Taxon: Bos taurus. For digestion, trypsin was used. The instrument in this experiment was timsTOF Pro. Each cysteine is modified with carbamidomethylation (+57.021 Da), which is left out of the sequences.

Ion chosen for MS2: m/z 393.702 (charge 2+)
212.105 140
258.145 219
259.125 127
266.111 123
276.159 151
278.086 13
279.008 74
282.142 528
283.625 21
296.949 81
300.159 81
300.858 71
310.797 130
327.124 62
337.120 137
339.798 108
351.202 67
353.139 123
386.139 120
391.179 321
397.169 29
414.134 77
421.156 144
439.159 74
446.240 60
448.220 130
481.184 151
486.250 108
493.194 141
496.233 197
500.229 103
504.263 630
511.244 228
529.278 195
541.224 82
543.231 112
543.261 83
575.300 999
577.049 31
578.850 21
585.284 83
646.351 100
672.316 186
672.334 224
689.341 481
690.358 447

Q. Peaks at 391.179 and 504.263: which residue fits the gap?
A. The interval measures 113.084 and matches leucine or isoleucine (L/I), residue mass 113.084.

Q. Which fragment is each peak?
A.
mz,ion
575.300,y5
504.263,y4
689.341,y6
391.179,y3
511.244,b5
258.145,y2-H2O
672.316,y6-NH3
259.125,y2-NH3
266.111,b3-NH3
486.250,y4-H2O

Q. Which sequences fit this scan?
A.
1. PNALDEK (firm, 99%)

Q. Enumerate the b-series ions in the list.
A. b5.